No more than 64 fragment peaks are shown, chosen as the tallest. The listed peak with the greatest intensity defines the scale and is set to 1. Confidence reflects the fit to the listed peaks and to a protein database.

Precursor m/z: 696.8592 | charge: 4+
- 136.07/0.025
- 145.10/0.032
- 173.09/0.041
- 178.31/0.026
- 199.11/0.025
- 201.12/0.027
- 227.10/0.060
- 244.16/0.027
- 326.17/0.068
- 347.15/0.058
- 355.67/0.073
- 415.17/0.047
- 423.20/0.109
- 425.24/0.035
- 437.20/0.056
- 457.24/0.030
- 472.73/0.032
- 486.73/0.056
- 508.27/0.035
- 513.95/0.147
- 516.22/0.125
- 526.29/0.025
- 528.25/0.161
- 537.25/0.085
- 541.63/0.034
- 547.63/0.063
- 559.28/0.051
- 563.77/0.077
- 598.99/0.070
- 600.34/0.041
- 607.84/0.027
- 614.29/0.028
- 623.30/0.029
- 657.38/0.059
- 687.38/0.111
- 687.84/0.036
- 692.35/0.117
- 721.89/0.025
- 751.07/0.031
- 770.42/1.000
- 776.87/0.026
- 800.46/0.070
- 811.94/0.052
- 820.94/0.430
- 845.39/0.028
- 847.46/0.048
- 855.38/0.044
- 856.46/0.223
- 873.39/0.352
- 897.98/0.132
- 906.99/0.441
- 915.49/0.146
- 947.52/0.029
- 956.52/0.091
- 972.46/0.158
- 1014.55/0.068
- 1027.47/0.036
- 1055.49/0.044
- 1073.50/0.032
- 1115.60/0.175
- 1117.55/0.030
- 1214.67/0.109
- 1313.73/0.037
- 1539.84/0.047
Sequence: NYHTPPYVTATPEVVTVDLSAERPK [very high]
Calculated monoisotopic mass: 2783.4130 Da
Precursor error: -1.9 ppm
Matched intensity: 92%
Cleavages seen: 18 of 24
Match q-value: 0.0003
Neutral mass: 2783.408 Da
Order not shown by the fragments: N1-H3, A21-R23, P24-K25
Peak annotations: y14++ at 770.42, y17++ at 906.99, y15++ at 820.94, b7 at 873.39, y16++ at 856.46, y10 at 1115.60, b9-H2O++ at 528.25, b8 at 972.46, y14+++ at 513.95, y8 at 915.49, y17-H2O++ at 897.98, b4 at 516.22, parent-H2O++++ at 692.35, y6 at 687.38, y11 at 1214.67, y18++ at 956.52, b9++ at 537.25, b10-H2O++ at 563.77, b6++ at 355.67, y7 at 800.46, y9 at 1014.55, int(PEV) at 326.17, y15+++ at 547.63, int(PE) at 227.10, y12++ at 657.38, b6-NH3++ at 347.15, b8++ at 486.73, b7++ at 437.20, y15-H2O++ at 811.94, y16-H2O++ at 847.46, y14 at 1539.84, b3 at 415.17, b7-H2O at 855.38, b9-H2O at 1055.49, y5 at 600.34, int(TA) at 173.09, y12 at 1313.73, int(PEVV) at 425.24, b9 at 1073.50, int(TA-CO) at 145.10, int(PPYV) at 457.24, y18-H2O++ at 947.52, b11++ at 623.30, a7 at 845.39, b11-H2O++ at 614.29, y2 at 244.16, y11++ at 607.84, int(VT) at 201.12, b14-H2O++ at 776.87, Y immonium at 136.07, y13++ at 721.89, int(TP) at 199.11, int(PEVVT) at 526.29

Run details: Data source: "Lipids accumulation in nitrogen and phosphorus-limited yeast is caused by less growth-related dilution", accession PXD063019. Organisms in this study: Yarrowia lipolytica and Rhodotorula toruloides. Experimental condition: strain: IFO0880; material: cells; method: label-free data-dependent acquisition, Orbitrap Fusion Lumos. Digestion: trypsin. Frag. method: HCD.